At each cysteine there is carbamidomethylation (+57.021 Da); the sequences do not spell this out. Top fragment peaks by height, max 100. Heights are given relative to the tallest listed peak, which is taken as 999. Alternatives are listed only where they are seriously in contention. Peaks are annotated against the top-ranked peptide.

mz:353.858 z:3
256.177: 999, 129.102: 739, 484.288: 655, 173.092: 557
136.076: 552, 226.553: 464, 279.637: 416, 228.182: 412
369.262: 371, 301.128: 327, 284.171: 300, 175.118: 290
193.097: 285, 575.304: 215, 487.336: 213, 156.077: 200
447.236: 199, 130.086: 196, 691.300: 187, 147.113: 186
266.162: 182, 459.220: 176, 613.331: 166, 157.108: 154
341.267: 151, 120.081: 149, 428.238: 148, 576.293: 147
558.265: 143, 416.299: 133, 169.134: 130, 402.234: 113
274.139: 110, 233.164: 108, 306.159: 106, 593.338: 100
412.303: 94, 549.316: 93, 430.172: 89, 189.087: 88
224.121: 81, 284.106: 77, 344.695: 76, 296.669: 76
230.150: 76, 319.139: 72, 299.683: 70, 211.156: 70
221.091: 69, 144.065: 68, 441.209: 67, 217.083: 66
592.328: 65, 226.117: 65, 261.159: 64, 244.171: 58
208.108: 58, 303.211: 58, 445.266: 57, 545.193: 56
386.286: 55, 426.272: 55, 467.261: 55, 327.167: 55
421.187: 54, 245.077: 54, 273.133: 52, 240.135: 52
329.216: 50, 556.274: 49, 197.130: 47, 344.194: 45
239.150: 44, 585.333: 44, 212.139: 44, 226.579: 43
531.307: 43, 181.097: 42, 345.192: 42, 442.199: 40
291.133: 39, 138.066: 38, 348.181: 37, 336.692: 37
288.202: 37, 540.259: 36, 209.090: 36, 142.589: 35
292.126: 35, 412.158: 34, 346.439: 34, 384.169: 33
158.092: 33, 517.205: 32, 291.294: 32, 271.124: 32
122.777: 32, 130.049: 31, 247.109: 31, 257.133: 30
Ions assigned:
120.08	b2-NH3++
129.10	y1-H2O+
130.09	y1-NH3+
136.08	Imm-Y
142.59	y2++
147.11	y1+
224.12	y3++
228.18	a2+
239.15	b2-NH3+
256.18	b2+
266.16	y2-H2O+
279.64	y4-H2O++
284.17	y2+
341.27	a3+
348.18	precursor-NH3+++
369.26	b3+
430.17	int. EYH
447.24	y3+
467.26	b4-NH3+
484.29	b4+
558.27	y4-H2O+
585.33	a5+
613.33	b5+
691.30	y5+
Peptide matches:
1. RVLDEYHK 0.99
Calculated monoisotopic mass: 1058.5509 Da; Intensity explained: 48%; Bonds covered: 6 of 7; Taxon: Fervidobacterium pennivorans; Order not shown by the fragments: R1-V2

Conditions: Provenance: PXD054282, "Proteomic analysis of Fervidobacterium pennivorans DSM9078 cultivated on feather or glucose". The biological source of the sample is Fervidobacterium pennivorans DSM 9078. Proteins were extracted by bead-beating, briefly run into SDS-PAGE as a single band, alkylated and digested with trypsin. Peptides were analysed on an Orbitrap Exploris 480 in data-dependent mode and quantified by spectral counting. Experimental condition: strain: DSM 9078; genome: CP003260. The peptides come from proteins digested with trypsin. Instrument: Orbitrap Exploris 480.